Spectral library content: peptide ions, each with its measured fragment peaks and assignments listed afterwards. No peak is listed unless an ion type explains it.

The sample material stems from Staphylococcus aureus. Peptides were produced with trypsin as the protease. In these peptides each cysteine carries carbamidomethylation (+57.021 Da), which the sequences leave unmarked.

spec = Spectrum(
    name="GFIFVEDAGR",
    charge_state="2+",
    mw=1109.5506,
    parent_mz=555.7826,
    moz=[84.0449,86.0969,88.0398,102.0554,112.0870,120.0810,158.0926,175.1190,177.1023,205.0974,219.1496,229.1187,232.1413,233.1647,247.1433,261.1588,303.1777,318.1811,360.2278,397.1945,418.2045,437.2545,465.2488,529.2385,546.7797,547.2465,646.3153,775.3701,776.3632,793.3844,906.4665],
    rel=[4,100,1,6,2,38,2,4,29,27,7,2,2,15,4,9,24,19,1,1,12,1,3,2,2,30,45,2,2,72,9],
    ann=["imm E-H2O","imm L/I","imm D","imm E","imm R-NH3","imm F","y1-NH3","y1","a2","b2","internal-FV-CO","internal-VE","y2","internal-FI-CO","internal-FV","internal-FI","y3","b3","internal-IFV","y7++","y4","a4","b4","y5-H2O","precursor-H2O++","y5","y6","y7-H2O","y7-NH3","y7","y8"]
)
Confidence: 0.99

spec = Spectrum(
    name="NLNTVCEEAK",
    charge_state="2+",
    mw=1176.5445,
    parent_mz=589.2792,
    moz=[84.0814,86.0970,87.0560,129.1026,130.0867,147.1129,200.1397,216.0973,218.1498,228.1340,325.1544,419.1224,476.2340,580.2812,636.2681,735.3356,836.3857,932.4238,950.4259],
    rel=[12,32,11,18,9,12,100,7,8,31,5,10,9,4,30,19,24,54,52],
    ann=["imm K-NH3","imm L/I","a1","y1-H2O","y1-NH3","y1","a2","internal-NT","y2","b2","b3-NH3","internal-CEE","y4","precursor-H2O++","y5","y6","y7","y8-H2O","y8"]
)
Confidence: 0.99

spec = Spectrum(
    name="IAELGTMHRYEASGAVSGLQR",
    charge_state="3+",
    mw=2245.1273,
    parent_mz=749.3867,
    moz=[157.1335,175.1189,185.1284,201.0872,228.1360,314.1707,560.3150,651.3204,659.3868,711.6843,765.8922,874.4747,881.9399,901.4468,910.4487,966.9923,1031.5161,1032.0133,1067.0249,1237.6130],
    rel=[31,13,47,16,10,52,25,17,18,11,25,15,19,13,100,57,39,59,50,10],
    ann=["a2","y1","b2","internal-AE","internal-GAV","b3","y5","b11++","y6","y20+++","y14++","y9","y16++","y17-H2O++","y17++","y18++","y19++","y19++ isotope","y20++","y12"]
)
Confidence: 0.99

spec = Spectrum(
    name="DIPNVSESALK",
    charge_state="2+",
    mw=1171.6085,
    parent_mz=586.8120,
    moz=[84.0816,86.0970,88.0401,129.1025,130.0860,147.1129,184.1085,201.1236,212.1033,217.0830,229.1182,260.1973,311.1718,331.2339,375.1510,398.2023,418.2653,463.7485,464.2435,472.7566,527.2431,529.3034,547.3104,578.2964,634.3411,733.4109,830.4310,847.4529,944.5057],
    rel=[4,11,2,9,4,14,6,76,36,1,8,4,14,4,3,2,8,1,17,100,2,1,6,2,33,27,5,32,42],
    ann=["imm K-NH3","imm L/I","a1","y1-H2O","y1-NH3","y1","internal-PN-CO","a2","internal-PN","internal-SE","b2","y2","internal-PNV","y3","internal-SESA","internal-PNVS","y4","y9-H2O++","y9-NH3++","y9++","internal-PNVSE","y10++","y5","precursor-NH3++","y6","y7","y8-NH3","y8","y9"]
)
Confidence: 0.99

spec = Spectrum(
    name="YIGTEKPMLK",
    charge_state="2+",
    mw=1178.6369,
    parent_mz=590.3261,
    moz=[84.0450,84.0814,86.0970,102.0556,129.1027,130.0865,136.0759,147.1132,159.0764,171.1129,240.1336,249.1600,258.1476,260.1985,277.1541,342.1844,443.2493,452.2517,488.2909,499.7890,508.7935,581.3272,616.3863,745.4274,846.4763,885.4911,903.4990,1016.5867],
    rel=[4,13,47,5,19,8,73,10,3,5,3,100,3,4,14,5,7,16,34,4,14,3,8,5,6,7,72,6],
    ann=["imm E-H2O","imm K-NH3","imm L/I","imm E","y1-H2O","y1-NH3","imm Y","y1","internal-GT","internal-IG","internal-EK-H2O","a2","internal-EK","y2","b2","internal-PML","y8-H2O++","y8++","y4","y9-H2O++","y9++","precursor-H2O++","y5","y6","y7","y8-H2O","y8","y9"]
)
Confidence: 0.99